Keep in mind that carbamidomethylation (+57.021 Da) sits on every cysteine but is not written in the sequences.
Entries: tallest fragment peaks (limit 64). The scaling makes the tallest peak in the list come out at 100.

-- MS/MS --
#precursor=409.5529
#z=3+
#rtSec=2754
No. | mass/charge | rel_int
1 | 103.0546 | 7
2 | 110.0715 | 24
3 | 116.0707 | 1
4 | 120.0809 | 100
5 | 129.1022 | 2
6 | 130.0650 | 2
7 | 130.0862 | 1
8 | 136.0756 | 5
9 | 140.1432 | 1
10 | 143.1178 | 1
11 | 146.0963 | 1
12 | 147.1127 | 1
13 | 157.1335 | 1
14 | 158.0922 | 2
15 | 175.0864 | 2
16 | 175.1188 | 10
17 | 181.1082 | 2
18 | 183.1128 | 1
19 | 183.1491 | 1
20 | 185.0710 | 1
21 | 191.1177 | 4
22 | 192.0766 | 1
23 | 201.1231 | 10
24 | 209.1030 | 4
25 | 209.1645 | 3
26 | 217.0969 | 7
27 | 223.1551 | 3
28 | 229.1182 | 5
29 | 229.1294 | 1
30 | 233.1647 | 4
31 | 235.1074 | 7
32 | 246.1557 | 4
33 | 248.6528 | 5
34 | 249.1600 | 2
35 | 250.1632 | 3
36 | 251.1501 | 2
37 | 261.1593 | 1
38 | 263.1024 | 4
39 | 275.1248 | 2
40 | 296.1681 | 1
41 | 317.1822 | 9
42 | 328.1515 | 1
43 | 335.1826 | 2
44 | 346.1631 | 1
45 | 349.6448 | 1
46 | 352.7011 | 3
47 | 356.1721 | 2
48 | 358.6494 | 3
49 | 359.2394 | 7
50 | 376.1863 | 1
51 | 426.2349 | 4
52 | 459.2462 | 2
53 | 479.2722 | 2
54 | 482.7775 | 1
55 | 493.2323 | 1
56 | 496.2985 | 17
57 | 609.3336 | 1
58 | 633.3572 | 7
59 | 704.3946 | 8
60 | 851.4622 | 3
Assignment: FDLFAHHIAR
Confidence: 99%
PTMs: none
Calculated mass: 1225.6356 Da
Precursor mass error: +1.0 ppm
Matched intensity: 81%
Bonds covered: 8 of 9
Order not fixed by the main ion series: F1-D2
Ions assigned:
Imm-H: 110.0715
Imm-F: 120.0809
y1-NH3: 158.0922
y1: 175.1188
internal AH-CO: 181.1082
internal DL-CO: 201.1231
internal AH: 209.1030
internal HI-CO: 223.1551
internal DL: 229.1182
y2-NH3: 229.1294
internal LF-CO: 233.1647
a2: 235.1074
y2: 246.1557
y4^2: 248.6528
internal HI: 251.1501
internal LF: 261.1593
b2: 263.1024
internal HH: 275.1248
y5^2: 317.1822
internal AHH: 346.1631
y6^2: 352.7011
internal FAH: 356.1721
y3: 359.2394
b3: 376.1863
y7^2: 426.2349
internal AHHI: 459.2462
y4-NH3: 479.2722
y8^2: 482.7775
internal FAHH: 493.2323
y4: 496.2985
y5: 633.3572
y6: 704.3946
y7: 851.4622

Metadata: Source species: Synechococcus elongatus PCC 7942 = FACHB-805. Digestion of the proteins employed trypsin. Instrument for these spectra: Q Exactive.